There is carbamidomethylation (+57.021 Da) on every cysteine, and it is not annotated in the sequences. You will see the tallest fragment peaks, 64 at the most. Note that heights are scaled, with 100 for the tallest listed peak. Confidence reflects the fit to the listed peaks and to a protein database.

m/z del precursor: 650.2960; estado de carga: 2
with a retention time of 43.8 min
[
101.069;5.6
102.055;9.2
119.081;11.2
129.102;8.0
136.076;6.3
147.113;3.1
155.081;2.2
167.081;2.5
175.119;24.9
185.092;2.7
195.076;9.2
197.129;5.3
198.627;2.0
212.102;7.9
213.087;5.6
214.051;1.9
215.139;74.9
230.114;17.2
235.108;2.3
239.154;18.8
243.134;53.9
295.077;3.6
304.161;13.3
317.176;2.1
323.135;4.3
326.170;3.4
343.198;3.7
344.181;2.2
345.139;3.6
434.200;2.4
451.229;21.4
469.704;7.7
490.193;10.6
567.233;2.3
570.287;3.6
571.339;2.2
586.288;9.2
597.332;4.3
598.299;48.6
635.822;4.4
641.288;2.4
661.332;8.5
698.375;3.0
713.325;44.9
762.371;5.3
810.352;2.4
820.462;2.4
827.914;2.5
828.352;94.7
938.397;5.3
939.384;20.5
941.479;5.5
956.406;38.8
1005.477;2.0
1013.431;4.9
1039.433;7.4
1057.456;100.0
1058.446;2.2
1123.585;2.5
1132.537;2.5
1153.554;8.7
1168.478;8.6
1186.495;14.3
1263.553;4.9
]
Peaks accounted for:
175.119	y1 +R
304.161	y2 +E
451.229	y3 +F
598.299	y4 +F
713.325	y5 +D
828.352	y6 +D
956.406	y7 +Q
1057.456	y8 +T
1186.495	y9 +E
243.134	b2 +LE
344.181	b3 +T
434.200	y3-NH3
938.397	y7-H2O
939.384	y7-NH3
469.704	y7-H2O++
326.170	b3-H2O
215.139	a2
641.288	p-H2O++
212.102	internal TQ-H2O
230.114	internal TQ
345.139	internal TQD
101.069	Q immonium
102.055	E immonium
Best match: LETQDDFFER (confident)
Precursor mass error: -0.3 ppm | Share of listed intensity explained: 75% | Bond coverage: 9 of 9 | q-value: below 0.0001 | From protein: Nuclear pore complex protein (SMACR_08474, A0A8S8ZLP7) | Stretches of unproven order: none

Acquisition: organism=Sordaria macrospora. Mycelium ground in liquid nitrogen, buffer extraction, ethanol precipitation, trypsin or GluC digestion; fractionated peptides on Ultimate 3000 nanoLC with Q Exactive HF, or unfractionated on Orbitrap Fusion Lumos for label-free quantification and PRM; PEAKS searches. Sample details: strain: R19027 (wild type); genotype: wild type; genome: PRJNA391581; material: mycelium; time: 7 days; medium: BMM liquid medium; method: trypsin digestion, pH 8. Digestion of the proteins employed trypsin.